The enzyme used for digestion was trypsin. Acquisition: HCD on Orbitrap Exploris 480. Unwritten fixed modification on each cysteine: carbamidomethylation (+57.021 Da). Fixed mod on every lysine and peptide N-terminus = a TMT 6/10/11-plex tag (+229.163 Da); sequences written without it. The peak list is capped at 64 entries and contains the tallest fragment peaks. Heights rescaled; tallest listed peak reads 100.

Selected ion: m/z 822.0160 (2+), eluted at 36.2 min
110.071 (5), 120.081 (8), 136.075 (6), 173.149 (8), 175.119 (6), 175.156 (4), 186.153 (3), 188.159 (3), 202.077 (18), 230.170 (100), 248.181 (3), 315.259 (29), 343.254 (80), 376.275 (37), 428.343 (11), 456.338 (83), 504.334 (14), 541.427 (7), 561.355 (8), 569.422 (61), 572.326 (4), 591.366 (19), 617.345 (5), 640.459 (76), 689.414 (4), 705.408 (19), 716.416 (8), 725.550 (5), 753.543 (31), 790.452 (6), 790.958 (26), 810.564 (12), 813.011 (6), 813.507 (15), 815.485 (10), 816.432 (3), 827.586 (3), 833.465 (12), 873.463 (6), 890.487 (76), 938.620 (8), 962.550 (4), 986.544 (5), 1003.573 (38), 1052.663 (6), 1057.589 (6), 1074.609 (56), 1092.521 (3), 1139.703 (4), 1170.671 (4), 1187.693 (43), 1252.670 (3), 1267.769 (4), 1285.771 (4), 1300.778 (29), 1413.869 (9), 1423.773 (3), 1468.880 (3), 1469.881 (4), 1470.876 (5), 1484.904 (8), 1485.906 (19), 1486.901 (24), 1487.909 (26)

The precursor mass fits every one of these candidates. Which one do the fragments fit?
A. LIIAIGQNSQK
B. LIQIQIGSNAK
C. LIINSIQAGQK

A, i.e. LIIAIGQNSQK. The counts of b and y ions that match are 19 for A, 9 for B and 11 for C.

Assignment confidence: 0.99
Matched peaks:
ion	m/z
y1 +K	376.275
y2 +Q	504.334
y3 +S	591.366
y4 +N	705.408
y5 +Q	833.465
y6 +G	890.487
y7 +I	1003.573
y8 +A	1074.609
y9 +I	1187.693
y10 +I	1300.778
b1 +L	343.254
b2 +I	456.338
b3 +I	569.422
b4 +A	640.459
b5 +I	753.543
b6 +G	810.564
b7 +Q	938.620
b8 +N	1052.663
b9 +S	1139.703
y6-NH3	873.463
y7-NH3	986.544
y8-NH3	1057.589
y9-NH3	1170.671
a1	315.259
a2	428.343
a3	541.427
a5	725.550
precursor-H2O^2	813.011
precursor-NH3^2	813.507
tag ion	230.170